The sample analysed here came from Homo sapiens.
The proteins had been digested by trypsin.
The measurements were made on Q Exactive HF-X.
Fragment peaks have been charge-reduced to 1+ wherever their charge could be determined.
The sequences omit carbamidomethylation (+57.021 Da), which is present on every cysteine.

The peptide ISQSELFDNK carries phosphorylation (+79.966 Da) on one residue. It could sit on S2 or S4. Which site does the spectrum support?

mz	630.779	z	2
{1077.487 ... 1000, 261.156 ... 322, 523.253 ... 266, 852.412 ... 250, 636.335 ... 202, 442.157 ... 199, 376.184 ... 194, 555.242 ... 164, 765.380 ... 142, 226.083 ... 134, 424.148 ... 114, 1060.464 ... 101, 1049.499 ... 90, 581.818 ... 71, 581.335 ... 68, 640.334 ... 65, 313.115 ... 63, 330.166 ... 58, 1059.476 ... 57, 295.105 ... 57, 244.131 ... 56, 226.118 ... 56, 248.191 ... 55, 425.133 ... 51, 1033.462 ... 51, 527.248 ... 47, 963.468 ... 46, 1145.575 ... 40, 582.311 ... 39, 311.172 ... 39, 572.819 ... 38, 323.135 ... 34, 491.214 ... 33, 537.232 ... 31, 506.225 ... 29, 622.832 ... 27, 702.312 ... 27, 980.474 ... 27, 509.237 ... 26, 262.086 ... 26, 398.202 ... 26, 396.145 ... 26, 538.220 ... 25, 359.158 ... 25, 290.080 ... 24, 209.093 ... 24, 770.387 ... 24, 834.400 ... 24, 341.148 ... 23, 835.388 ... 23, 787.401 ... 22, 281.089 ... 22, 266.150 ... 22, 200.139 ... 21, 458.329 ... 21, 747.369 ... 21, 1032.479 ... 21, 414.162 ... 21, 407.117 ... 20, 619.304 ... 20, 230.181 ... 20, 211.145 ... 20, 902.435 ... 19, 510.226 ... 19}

A modification at S2 accounts for b2 at 281.089, y7 at 852.412 and y8 at 980.474, whereas one at S4 does not. Result: site S2, IS[+79.9663]QSELFDNK.

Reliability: firm, 99%
Assigned peaks:
y2 261.156
y4 523.253
y7 852.412
y5 636.335
y3 376.184
y6 765.380
y9-H3PO4 1049.499
b6-H3PO4 640.334
int(SEL) 330.166
y2-NH3 244.131
b5-H3PO4 527.248
b3-H3PO4 311.172
y4-NH3 506.225
y8 980.474
b4-H3PO4 398.202
y3-NH3 359.158
y7-H2O 834.400
y7-NH3 835.388
b7-H3PO4 787.401
b2 281.089
y6-H2O 747.369
y5-NH3 619.304
b8-H3PO4 902.435